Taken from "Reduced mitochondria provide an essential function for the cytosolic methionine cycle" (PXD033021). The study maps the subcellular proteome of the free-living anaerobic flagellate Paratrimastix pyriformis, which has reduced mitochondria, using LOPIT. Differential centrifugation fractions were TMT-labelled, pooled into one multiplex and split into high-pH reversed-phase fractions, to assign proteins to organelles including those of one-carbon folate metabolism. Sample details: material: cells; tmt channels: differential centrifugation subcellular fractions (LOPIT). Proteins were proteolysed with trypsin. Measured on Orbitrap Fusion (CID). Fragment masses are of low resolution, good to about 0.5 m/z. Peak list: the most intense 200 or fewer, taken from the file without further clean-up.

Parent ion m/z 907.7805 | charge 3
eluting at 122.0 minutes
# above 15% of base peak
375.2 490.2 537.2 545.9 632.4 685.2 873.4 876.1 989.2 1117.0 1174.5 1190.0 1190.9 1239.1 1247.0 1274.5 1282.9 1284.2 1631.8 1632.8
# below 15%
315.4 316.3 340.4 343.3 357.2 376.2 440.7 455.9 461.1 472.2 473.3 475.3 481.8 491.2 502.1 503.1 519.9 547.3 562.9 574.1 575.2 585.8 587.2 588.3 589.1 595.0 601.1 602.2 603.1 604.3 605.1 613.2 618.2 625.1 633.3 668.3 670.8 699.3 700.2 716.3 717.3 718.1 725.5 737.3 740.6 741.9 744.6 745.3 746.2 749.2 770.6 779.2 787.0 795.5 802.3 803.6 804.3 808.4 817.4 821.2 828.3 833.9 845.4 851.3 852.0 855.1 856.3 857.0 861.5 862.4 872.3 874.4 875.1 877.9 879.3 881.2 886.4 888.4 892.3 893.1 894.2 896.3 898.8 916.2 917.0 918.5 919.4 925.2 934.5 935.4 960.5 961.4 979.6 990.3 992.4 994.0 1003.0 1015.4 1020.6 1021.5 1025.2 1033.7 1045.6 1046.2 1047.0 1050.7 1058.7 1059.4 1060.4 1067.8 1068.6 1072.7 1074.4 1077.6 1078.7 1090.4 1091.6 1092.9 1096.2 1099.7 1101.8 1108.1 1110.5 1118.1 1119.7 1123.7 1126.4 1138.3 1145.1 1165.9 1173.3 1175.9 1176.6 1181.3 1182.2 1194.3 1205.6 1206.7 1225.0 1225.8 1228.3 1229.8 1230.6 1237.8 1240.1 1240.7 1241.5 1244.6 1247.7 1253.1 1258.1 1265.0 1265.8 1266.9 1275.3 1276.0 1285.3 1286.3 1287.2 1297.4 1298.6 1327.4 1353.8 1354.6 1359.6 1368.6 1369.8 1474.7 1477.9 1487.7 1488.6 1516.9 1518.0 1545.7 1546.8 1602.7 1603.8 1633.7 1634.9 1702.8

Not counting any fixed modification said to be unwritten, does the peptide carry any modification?
Yes, it has a TMT 6/10/11-plex tag on the N-terminus, carbamidomethylation on C2 and a TMT 6/10/11-plex tag on K14.

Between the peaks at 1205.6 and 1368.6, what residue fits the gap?
The spacing comes out at 163.0. That corresponds to tyrosine (Y), residue mass 163.1.

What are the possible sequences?
[+229.1629]-LC[+57.0215]ELGAFGFEYDQK[+229.1629]DDEAR [confident]

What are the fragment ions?
mz,ion
343.3,b1
357.2,y3-18
375.2,y3
376.2,y3 isotope
490.2,y4
491.2,y4 isotope
545.9,y7(2+)
632.4,b3
633.3,b3 isotope
685.2,y9(2+)
745.3,b4
873.4,b6
874.4,b6 isotope
989.2,y15(2+)
1020.6,b7
1021.5,b7 isotope
1045.6,y16(2+)
1077.6,b8
1078.7,b8 isotope
1110.5,y17(2+)
1117.0,b15(2+)
1174.5,b16(2+)
1190.0,y18(2+)
1205.6,y8
1274.5,b18(2+)
1353.8,b10
1354.6,b10 isotope
1368.6,y9
1631.8,b12

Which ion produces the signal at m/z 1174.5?
Ion b16(2+) is the peak at m/z 1174.5: the first 16 residues (LCELGAFGFEYDQKDD), charge 2+.

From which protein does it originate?
Tryptophanase (PAPYR_1484, A0ABQ8UYJ3), residues 461 to 479.